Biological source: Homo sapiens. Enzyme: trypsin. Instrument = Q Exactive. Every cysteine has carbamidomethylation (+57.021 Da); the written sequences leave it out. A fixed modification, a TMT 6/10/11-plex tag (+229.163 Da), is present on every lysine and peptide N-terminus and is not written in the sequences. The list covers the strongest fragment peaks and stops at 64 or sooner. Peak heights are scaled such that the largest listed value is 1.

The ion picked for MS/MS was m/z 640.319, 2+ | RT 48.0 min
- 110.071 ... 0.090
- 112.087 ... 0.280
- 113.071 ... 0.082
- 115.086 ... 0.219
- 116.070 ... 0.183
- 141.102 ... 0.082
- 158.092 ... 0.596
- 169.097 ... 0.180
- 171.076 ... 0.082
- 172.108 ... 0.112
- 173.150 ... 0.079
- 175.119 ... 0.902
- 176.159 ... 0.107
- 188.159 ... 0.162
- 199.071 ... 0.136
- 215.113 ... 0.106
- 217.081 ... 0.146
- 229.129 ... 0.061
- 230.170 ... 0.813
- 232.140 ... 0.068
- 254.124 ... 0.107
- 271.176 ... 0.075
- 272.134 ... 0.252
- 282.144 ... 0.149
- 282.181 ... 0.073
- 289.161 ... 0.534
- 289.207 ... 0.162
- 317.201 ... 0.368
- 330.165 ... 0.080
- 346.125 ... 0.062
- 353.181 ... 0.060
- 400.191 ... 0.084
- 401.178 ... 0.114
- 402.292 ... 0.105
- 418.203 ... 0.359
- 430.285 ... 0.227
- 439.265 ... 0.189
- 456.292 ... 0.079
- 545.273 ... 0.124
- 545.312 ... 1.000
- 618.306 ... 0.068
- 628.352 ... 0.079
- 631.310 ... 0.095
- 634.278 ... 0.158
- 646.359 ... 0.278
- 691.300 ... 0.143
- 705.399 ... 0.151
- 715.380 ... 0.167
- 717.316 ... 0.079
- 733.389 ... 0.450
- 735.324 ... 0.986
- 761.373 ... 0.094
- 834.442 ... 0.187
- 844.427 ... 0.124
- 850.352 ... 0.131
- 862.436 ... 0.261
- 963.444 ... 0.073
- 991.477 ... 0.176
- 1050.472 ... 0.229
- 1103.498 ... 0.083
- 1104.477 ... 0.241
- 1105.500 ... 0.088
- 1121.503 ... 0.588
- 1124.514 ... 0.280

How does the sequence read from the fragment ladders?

For the precursor at m/z 640.319 in charge state 2+, the neutral mass is 1278.623 Da.

y series read C-terminus first; origin at water plus a proton (19.018):
y1 175.119: +156.101 = R
y2 232.140: +57.021 = G
y3 289.161: +57.021 = G
y4 418.203: +129.042 = E
y6 634.278: +216.075 = a gap that could be D + T, or E + S
y7 735.324: +101.046 = T
y8 850.352: +115.028 = D
y9 963.444: +113.092 = L/I
End of the y ladder to MH+: 316.19 = S with the terminal +229.16

Reading the b ions from the N-terminus, with a proton (1.007) as the start:
b1 317.201: +316.194 = S with the terminal +229.16
b2 430.285: +113.084 = L/I
b3 545.312: +115.027 = D
b4 646.359: +101.047 = T
b5 733.389: +87.030 = S
b6 862.436: +129.047 = E
b7 991.477: +129.041 = E
Last b ion to whole peptide (MH+, less water): 270.14 = a gap that could be N + R

Matched to SLDTSEEGGR, 1278.625 Da calc. The masses do not tell L from I, so that choice is not read from the ladders.

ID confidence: near certain, 99%
Matched peaks:
| m/z | ion |
|---|---|
| 175.119 | y1 |
| 232.140 | y2 |
| 289.161 | y3 |
| 418.203 | y4 |
| 634.278 | y6 |
| 735.324 | y7 |
| 850.352 | y8 |
| 963.444 | y9 |
| 317.201 | b1 |
| 430.285 | b2 |
| 545.312 | b3 |
| 646.359 | b4 |
| 733.389 | b5 |
| 862.436 | b6 |
| 991.477 | b7 |
| 158.092 | y1-NH3 |
| 215.113 | y2-NH3 |
| 272.134 | y3-NH3 |
| 400.191 | y4-H2O |
| 401.178 | y4-NH3 |
| 717.316 | y7-H2O |
| 628.352 | b4-H2O |
| 715.380 | b5-H2O |
| 844.427 | b6-H2O |
| 289.207 | a1 |
| 402.292 | a2 |
| 705.399 | a5 |
| 834.442 | a6 |
| 631.310 | precursor-H2O 2+ |
| 199.071 | internal-DT-H2O |
| 217.081 | internal-DT |
| 330.165 | internal-LDT |
| 346.125 | internal-SEE |
| 112.087 | R-NH3 immonium |
| 230.170 | intact tag |